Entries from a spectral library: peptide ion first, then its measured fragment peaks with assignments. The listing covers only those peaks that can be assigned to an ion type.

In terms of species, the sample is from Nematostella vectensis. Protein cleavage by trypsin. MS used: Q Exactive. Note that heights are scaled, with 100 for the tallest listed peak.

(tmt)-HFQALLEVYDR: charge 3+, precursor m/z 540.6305
(101.071, 19) [imm(Q)], (102.055, 3) [imm(E)], (110.071, 8) [imm(H)], (112.087, 3) [imm(R-NH3)], (120.081, 34) [imm(F)], (136.075, 13) [imm(Y)], (157.108, 1) [y1-H2O], (158.092, 7) [y1-NH3],
(175.118, 48) [y1], (199.180, 4) [internal-LL-CO], (201.122, 4) [internal-EV-CO], (227.175, 3) [internal-LL], (229.117, 3) [internal-EV], (230.169, 12) [tag ion], (251.102, 1) [internal-YD-CO], (273.118, 7) [y2-NH3],
(276.133, 3) [internal-FQ], (279.097, 4) [internal-YD], (290.144, 4) [y2], (339.233, 6) [a1], (342.201, 3) [internal-LEV], (356.217, 2) [internal-LLE], (367.228, 38) [b1], (436.181, 7) [y3-NH3],
(453.208, 11) [y3], (486.301, 4) [a2], (514.296, 32) [b2], (535.251, 2) [y4-NH3], (552.275, 22) [y4], (614.359, 34) [a3], (624.345, 1) [b3-H2O], (642.354, 100) [b3],
(663.307, 7) [y5-H2O], (681.318, 26) [y5], (685.396, 5) [a4], (696.364, 8) [b4-NH3], (713.390, 70) [b4], (794.401, 27) [y6], (798.479, 3) [a5], (826.474, 9) [b5],
(907.484, 7) [y7], (978.521, 5) [y8]
Match confidence: confident, 99%

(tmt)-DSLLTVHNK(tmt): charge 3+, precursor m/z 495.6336
(110.071, 100) [imm(H)], (111.073, 4) [imm(H) 13C], (209.139, 3) [internal-VH-CO], (230.169, 35) [tag ion], (237.134, 3) [internal-VH], (252.108, 6) [internal-HN], (345.196, 5) [b1], (376.274, 26) [y1],
(404.233, 2) [a2], (432.227, 13) [b2], (473.291, 7) [y2-NH3], (490.317, 64) [y2], (517.316, 8) [a3], (527.301, 2) [b3-H2O], (545.311, 39) [b3], (610.348, 6) [y3-NH3],
(627.375, 65) [y3], (630.401, 4) [a4], (658.394, 35) [b4], (726.443, 6) [y4], (731.447, 3) [a5], (741.432, 32) [b5-H2O], (759.442, 36) [b5], (827.491, 2) [y5],
(830.515, 3) [a6], (840.499, 8) [b6-H2O], (858.510, 7) [b6], (995.567, 2) [b7]
Match confidence: confident, 99%